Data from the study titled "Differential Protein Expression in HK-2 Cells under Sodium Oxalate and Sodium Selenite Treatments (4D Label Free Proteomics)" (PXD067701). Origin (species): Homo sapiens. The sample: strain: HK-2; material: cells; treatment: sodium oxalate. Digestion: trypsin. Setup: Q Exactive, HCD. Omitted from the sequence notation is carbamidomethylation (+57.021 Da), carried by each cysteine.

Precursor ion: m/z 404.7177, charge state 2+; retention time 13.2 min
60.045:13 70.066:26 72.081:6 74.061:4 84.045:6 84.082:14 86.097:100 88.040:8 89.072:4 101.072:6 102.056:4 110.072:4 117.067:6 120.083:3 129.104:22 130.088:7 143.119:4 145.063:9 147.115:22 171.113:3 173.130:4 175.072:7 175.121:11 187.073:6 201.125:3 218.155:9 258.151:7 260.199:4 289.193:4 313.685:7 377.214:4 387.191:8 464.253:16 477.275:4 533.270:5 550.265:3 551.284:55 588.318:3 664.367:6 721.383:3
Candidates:
* SGLSSTTR 0.99
Modified residues: none; Chemical formula: C31H57N11O14; Matched intensity: 59%; Backbone bonds with an ion: 6 of 7; Observed mass: 807.421 Da
Matched peaks: 86.10 is immonium L/I | 551.28 is y5 | 464.25 is y4 | 60.05 is a1 | 175.12 is y1 | 145.06 is b2 | 258.15 is b3 | 175.07 is int. SS | 117.07 is a2 | 664.37 is y6 | 533.27 is y5-H2O | 143.12 is int. GL-CO | 74.06 is immonium T | 173.13 is int. LS-CO | 377.21 is y3 | 201.13 is int. LS | 721.38 is y7 | 171.11 is int. GL